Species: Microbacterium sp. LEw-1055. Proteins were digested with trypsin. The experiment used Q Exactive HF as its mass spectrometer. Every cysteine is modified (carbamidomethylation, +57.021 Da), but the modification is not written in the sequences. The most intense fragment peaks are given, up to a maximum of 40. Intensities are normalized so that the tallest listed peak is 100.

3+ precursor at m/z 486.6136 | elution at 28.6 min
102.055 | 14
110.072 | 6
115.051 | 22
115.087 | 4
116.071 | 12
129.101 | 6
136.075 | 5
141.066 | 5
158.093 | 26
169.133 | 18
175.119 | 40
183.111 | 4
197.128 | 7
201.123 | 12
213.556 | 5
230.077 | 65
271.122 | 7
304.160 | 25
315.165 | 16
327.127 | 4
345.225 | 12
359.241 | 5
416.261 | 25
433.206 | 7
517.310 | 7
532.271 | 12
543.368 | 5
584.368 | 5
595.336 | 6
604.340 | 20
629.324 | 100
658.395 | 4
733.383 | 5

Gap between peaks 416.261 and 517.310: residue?
Observed 101.049, residue mass 101.048, matched to threonine (T).

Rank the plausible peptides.
KMRPVIESTAGIR
P(correct): 0.99

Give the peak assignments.
y1 = 175.119; y3 = 345.225; y4 = 416.261; y5 = 517.310; y6 = 604.340; y7 = 733.383; y1-NH3 = 158.093; b5-NH3 = 595.336; imm E = 102.055
Likely co-fragmented peptide: GGDLPVEER (2+, m/z 486.24): b2 = 115.051; b3 = 230.077; y2 = 304.160; y3 = 433.206; y4 = 532.271; y5 = 629.324